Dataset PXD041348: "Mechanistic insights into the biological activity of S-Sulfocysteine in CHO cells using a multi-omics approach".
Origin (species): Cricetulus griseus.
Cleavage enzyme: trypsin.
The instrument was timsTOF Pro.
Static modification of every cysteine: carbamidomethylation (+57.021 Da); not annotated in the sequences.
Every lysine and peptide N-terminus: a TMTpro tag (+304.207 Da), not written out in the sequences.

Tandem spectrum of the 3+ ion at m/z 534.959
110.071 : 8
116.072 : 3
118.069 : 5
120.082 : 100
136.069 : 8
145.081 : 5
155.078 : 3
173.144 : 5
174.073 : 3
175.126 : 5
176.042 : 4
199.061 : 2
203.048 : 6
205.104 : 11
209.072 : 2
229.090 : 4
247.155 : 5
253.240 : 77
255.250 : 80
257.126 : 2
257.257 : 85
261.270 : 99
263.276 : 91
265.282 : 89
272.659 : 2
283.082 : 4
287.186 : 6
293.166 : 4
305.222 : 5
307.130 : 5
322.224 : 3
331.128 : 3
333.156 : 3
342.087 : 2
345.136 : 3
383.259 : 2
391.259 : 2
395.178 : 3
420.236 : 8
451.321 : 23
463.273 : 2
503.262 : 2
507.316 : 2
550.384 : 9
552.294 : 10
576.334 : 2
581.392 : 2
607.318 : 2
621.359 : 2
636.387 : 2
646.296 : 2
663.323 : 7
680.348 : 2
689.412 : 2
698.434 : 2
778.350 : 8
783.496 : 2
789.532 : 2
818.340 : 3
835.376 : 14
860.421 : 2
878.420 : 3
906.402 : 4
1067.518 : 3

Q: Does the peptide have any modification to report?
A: No.

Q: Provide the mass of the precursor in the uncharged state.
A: M = (m/z − 1.00728) × 3 = 1601.855 Da.

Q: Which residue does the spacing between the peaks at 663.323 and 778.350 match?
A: The separation is 115.027, consistent with aspartate (D) at residue mass 115.027.

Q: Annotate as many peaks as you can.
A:
y1 +K 451.321
y2 +V 550.384
b1 +D 420.236
b3 +DQ 663.323
b4 +D 778.350
b5 +G 835.376
b6 +A 906.402
b3-NH3 646.296
b5-NH3 818.340
imm F 120.082

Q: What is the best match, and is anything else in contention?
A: DDQDGAFVK
Confidence: 99%

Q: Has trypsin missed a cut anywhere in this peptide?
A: No site was missed.